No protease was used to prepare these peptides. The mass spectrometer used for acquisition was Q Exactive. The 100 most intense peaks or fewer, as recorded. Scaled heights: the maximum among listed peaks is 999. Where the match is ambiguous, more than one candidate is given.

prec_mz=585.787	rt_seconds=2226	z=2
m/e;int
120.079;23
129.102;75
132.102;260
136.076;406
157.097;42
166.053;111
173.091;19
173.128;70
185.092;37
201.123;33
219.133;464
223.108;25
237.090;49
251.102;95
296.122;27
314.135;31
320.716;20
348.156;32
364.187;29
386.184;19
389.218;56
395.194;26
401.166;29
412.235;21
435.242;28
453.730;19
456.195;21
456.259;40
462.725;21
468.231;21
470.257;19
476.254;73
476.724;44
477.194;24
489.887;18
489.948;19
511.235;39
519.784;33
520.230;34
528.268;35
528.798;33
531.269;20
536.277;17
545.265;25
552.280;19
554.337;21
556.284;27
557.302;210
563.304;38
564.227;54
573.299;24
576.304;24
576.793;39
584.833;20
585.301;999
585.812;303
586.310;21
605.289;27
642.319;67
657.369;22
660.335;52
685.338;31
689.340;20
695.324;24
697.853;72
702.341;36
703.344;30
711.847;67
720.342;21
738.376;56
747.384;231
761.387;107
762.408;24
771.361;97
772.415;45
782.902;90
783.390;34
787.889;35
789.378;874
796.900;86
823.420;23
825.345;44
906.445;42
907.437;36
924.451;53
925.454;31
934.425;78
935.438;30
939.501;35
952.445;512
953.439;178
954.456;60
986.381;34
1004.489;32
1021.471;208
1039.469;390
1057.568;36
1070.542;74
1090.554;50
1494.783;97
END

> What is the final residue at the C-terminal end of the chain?
L/I, that is, leucine or isoleucine.

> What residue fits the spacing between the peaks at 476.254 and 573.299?
The residue matching the gap of 97.045 is proline (P), residue mass 97.053.

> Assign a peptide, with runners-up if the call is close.
KPYSPSEYSL - 0.99

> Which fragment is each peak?
132.102 (y(1)); 136.076 (Y immonium); 157.097 (int SP-CO); 185.092 (int SP); 201.123 (y(2)-H2O); 219.133 (y(2)); 223.108 (int YS-CO); 251.102 (int YS); 296.122 (int PSE-H2O); 314.135 (int PSE); 348.156 (int PYS); 364.187 (y(3)-H2O); 386.184 (b(7)-H2O++); 389.218 (b(3)); 395.194 (b(7)++); 401.166 (int SPSE); 476.254 (b(4)); 476.724 (b(8)++); 477.194 (int PSEY); 511.235 (y(4)); 520.230 (b(9)++); 556.284 (b(5)-NH3); 564.227 (int PSEYS); 573.299 (b(5)); 642.319 (b(6)-H2O); 660.335 (b(6)); 695.324 (y(6)); 761.387 (a(7)); 771.361 (b(7)-H2O); 789.378 (b(7)); 924.451 (a(8)); 925.454 (a(8) M+1); 934.425 (b(8)-H2O); 952.445 (b(8)); 1021.471 (b(9)-H2O); 1039.469 (b(9))

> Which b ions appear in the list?
b3, b4, b5, b6, b7, b8 and b9.

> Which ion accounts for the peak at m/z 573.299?
Identity of m/z 573.299: b(5) - the first 5 residues (KPYSP), charge 1+.

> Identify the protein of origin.
Nuclear factor erythroid 2-related factor 2 (NFE2L2, Q16236), residues 574 to 583.

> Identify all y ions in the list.
y1, y2, y4 and y6.